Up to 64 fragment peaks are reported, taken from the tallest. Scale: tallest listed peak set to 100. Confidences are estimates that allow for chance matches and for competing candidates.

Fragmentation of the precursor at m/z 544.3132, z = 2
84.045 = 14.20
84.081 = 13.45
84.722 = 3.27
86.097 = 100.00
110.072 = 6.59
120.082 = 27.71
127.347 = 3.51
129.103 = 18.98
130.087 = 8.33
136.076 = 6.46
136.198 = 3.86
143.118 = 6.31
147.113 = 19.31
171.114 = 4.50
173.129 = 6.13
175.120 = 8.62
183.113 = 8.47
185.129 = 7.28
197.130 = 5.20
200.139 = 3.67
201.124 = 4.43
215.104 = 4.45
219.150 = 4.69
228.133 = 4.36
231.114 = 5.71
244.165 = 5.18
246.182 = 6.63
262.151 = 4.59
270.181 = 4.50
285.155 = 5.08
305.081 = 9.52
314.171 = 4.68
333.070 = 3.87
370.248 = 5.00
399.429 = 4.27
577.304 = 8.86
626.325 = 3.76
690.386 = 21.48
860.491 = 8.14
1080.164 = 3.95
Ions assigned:
y1 +K	147.113
y2 +V	246.182
y5 +AEM	577.304
y6 +L	690.386
y8 +GL	860.491
b3 +AGV	228.133
b4 +G	285.155
y1-H2O	129.103
y1-NH3	130.087
a3	200.139
internal-GL-CO	143.118
internal-GL	171.114
internal-LA	185.129
internal-MV	231.114
internal-VGL	270.181
internal-LAE	314.171
immonium E-H2O	84.045
immonium K-NH3	84.081
immonium L/I	86.097
ID: AGVGLLAEMVK
Estimated confidence: almost certain, 99%
PTMs: none | Elemental formula: C48H86N12O14S | Precursor error: +1.0 ppm | Cleavages seen: 6 of 10 | Protein match: DCG1 protein (SMACR_06924, A0A8S8ZVU8) | Species: Sordaria macrospora | Measured neutral mass: 1086.612 Da

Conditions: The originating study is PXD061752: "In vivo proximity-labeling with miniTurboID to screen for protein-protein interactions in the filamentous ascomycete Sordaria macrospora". Origin (species): Sordaria macrospora. Recorded for this sample: material: mycelium, biotin affinity-enriched proteins; medium: Biomalt maize medium. Digested with trypsin. Spectra from Q Exactive HF. Fragment peaks have been charge-reduced to 1+ wherever their charge could be determined.